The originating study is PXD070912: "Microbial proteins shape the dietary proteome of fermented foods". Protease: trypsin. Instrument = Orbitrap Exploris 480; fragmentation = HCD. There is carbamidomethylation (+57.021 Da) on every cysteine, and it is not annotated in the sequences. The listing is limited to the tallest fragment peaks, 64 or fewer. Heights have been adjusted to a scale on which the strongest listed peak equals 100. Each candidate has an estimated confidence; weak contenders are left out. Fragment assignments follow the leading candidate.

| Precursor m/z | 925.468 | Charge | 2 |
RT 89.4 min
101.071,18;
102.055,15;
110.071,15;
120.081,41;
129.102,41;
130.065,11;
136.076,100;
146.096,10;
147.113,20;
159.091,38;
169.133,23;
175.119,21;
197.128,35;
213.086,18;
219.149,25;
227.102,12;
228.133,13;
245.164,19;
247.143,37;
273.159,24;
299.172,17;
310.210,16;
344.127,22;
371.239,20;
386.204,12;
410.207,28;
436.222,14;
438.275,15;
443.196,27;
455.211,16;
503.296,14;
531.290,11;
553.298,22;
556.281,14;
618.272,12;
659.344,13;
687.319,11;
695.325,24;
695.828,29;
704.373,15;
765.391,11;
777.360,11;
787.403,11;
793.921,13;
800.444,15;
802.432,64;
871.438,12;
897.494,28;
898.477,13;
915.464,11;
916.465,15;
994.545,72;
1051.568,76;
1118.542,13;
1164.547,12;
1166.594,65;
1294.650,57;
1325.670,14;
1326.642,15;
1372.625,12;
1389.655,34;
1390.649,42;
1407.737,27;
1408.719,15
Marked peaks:
y1 +R	175.12
y3 +PV	371.24
y8	800.44
y9 +P	897.49
y10 +P	994.55
y11 +G	1051.57
y12 +D	1166.59
y13 +Q	1294.65
y14 +L	1407.74
y14 2+	704.37
y16 2+ +PV	802.43
b3 +DMP	344.13
b4 +V	443.20
b5 +L	556.28
y16-NH3 2+	793.92
b14-H2O	1390.65
precursor-H2O 2+	916.47
int PV-CO	169.13
int PV	197.13
int PVL	310.21
int PVLQD	553.30
Q immonium	101.07
F immonium	120.08
Candidates, best first:
- DMPVLQDGPPPGGFAPVR (0.99)
Molecular formula: C83H128N22O24S
Explained intensity: 49%
Bonds covered: 11 of 17
Observed mass: 1848.921 Da
Looks chimeric with: VFYLAGNPDIEYPETM(ox)QQQQQQK, 3+, precursor 924.44. Ions: y1 147.11, b2 247.14, b3 410.21, y4 531.29, y5 659.34, b7 765.39, y6 787.40, y7 915.46